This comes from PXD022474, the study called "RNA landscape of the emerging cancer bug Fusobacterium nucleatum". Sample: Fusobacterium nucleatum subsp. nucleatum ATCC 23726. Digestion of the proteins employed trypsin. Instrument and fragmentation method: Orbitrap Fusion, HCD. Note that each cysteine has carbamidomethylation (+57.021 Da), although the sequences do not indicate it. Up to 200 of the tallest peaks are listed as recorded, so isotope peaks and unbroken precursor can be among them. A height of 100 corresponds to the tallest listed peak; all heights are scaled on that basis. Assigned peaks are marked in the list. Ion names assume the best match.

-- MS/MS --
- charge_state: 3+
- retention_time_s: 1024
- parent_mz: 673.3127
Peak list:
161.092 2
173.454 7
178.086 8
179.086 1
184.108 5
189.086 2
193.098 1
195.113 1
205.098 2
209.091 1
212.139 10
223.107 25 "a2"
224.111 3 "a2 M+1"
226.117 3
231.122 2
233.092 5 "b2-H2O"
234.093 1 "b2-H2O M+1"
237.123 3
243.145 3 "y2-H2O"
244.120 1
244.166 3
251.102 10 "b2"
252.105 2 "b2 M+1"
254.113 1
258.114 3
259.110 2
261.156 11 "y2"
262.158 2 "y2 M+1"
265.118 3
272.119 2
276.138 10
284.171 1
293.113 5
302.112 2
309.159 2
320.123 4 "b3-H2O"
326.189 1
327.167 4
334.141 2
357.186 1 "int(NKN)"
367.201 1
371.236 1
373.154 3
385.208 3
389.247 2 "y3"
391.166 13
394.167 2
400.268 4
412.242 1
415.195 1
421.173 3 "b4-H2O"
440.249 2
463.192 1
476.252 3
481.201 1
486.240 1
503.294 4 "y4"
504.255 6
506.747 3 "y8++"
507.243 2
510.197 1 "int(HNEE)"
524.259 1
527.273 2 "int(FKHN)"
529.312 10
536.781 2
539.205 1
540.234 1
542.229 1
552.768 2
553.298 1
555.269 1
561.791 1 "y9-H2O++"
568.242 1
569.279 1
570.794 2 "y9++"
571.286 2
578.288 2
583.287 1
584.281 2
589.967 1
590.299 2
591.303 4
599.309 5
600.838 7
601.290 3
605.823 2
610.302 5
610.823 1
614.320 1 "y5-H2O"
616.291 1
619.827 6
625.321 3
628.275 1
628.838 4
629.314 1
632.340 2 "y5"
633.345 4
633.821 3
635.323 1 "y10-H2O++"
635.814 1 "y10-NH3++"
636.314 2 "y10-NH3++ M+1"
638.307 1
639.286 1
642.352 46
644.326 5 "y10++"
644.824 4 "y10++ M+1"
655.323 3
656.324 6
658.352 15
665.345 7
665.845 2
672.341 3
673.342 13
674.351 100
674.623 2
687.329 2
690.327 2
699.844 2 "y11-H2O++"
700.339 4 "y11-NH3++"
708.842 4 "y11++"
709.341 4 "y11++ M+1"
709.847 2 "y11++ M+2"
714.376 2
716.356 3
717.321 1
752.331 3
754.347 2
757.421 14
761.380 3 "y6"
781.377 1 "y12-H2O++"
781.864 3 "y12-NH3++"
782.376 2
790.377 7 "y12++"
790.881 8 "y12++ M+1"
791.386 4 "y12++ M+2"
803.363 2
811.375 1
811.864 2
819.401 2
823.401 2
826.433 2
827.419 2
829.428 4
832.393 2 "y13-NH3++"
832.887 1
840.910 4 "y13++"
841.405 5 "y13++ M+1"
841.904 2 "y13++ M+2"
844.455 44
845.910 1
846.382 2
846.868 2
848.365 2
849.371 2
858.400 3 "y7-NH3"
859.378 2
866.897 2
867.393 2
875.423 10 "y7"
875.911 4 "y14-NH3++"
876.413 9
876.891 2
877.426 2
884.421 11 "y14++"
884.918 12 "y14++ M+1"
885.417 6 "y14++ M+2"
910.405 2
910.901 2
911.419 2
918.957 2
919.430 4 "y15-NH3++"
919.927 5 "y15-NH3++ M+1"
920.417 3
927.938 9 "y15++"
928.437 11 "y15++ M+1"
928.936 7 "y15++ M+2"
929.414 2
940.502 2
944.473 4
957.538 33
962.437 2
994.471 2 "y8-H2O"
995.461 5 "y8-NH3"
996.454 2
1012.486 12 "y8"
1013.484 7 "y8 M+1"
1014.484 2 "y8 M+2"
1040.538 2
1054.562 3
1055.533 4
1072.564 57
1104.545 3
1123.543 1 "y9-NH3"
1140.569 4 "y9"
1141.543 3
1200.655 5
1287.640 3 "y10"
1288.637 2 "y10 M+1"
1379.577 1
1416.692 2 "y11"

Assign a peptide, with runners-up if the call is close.
YSSTYEFKHNEENKNK
Match probability: 99%
Next best: none close

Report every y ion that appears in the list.
y2, y3, y4, y5, y6, y7, y8, y9, y10, y11, y12, y13, y14 and y15.

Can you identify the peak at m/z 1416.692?
Ion y11 is the peak at m/z 1416.692: the last 11 residues (EFKHNEENKNK), charge 1+.

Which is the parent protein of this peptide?
DNA polymerase III, beta subunit (dnaN, D5RFT5), residues 287 to 302.